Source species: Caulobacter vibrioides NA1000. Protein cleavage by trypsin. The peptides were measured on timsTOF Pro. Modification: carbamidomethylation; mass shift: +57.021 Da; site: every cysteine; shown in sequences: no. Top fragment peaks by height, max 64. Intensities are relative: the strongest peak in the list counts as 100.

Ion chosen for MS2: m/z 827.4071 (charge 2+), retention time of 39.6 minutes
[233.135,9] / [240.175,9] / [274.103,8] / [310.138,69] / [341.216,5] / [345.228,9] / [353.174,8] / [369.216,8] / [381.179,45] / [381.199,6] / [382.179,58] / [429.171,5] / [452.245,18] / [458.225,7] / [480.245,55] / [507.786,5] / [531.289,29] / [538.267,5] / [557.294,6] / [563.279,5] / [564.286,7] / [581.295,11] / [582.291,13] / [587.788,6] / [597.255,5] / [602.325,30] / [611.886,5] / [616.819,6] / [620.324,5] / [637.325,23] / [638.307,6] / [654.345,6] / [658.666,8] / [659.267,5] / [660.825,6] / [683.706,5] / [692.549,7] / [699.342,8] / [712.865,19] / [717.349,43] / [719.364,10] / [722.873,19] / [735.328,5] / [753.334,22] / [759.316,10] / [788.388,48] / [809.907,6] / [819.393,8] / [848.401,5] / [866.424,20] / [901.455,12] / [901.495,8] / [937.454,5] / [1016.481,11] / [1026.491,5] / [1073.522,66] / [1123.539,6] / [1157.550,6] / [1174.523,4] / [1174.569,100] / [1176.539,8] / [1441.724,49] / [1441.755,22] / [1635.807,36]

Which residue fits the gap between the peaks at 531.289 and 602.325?
Spacing 71.036 -> alanine (A), residue mass 71.037.

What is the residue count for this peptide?
The peptide has 17 residues.

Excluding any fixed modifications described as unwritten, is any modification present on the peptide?
Reportable modification: yes; cyclisation to pyroglutamate on the N-terminus.

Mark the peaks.
345.228 [y3 +LGR], 531.289 [y5 +DA], 602.325 [y6 +A], 717.349 [y7 +D], 788.388 [y8 +A], 1016.481 [y10 +DL], 1073.522 [y11 +G], 1174.569 [y12 +T], 587.788 [y12++], 637.325 [y13++ +V], 1441.724 [y15 +PA], 310.138 [b3 +[-17.0265]-QTP], 381.179 [b4 +A], 480.245 [b5 +V], 581.295 [b6 +T], 638.307 [b7 +G], 753.334 [b8 +D], 866.424 [b9 +L], 937.454 [b10 +A], 1123.539 [b12 +DA], 699.342 [y7-H2O], 1157.550 [y12-NH3], 712.865 [y15-NH3++], 563.279 [b6-H2O], 735.328 [b8-H2O], 848.401 [b9-H2O], 274.103 [internal TGD], 369.216 [internal TPAV]

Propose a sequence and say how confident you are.
[-17.0265]-QTPAVTGDLADADALGR [0.99]

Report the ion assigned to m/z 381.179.
m/z 381.179 is due to b4, that is, the first 4 residues (QTPA), charge 1+.

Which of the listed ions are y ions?
y3, y5, y6, y7, y8, y10, y11, y12, y13 and y15.